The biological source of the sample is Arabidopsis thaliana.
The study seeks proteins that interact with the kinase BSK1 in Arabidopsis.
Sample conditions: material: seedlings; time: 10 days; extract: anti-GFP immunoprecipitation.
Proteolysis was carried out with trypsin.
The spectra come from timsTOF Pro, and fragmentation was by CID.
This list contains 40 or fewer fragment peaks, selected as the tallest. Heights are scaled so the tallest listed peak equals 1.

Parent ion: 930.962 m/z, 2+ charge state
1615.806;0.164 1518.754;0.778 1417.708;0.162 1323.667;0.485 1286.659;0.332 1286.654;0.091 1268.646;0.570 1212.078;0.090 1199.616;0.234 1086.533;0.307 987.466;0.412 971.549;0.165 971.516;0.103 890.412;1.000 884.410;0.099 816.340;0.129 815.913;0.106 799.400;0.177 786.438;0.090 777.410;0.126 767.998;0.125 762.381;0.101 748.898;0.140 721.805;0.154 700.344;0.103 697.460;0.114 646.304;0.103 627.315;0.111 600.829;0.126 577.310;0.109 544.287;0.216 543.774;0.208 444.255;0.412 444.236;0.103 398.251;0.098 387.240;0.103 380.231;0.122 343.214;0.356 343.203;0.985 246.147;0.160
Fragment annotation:
* 246.147 = y2
* 343.203 = y3
* 444.255 = y4
* 543.774 = b9++
* 700.344 = b12-H2O++
* 799.400 = b14-H2O++
* 890.412 = b7
* 971.549 = y9
* 987.466 = b8
* 1086.533 = b9
* 1199.616 = b10
* 1268.646 = b11-H2O
* 1286.654 = b11
* 1286.659 = y11-H2O
* 1417.708 = b12
* 1518.754 = b13
* 1615.806 = b14
Possible peptides:
1. GIDRDFE[Carbamidomethyl]PVLSMTPLN: 0.10
2. GIDRD[Carbamidomethyl]FEPVLSMTPLN: 0.10
3. GID[Carbamidomethyl]RDFEPVLSMTPLN: 0.10
4. [Carbamidomethyl]-GIDRDFEPVLSMTPLN: 0.05
Localization is not certain.
Observed mass: 1859.909 Da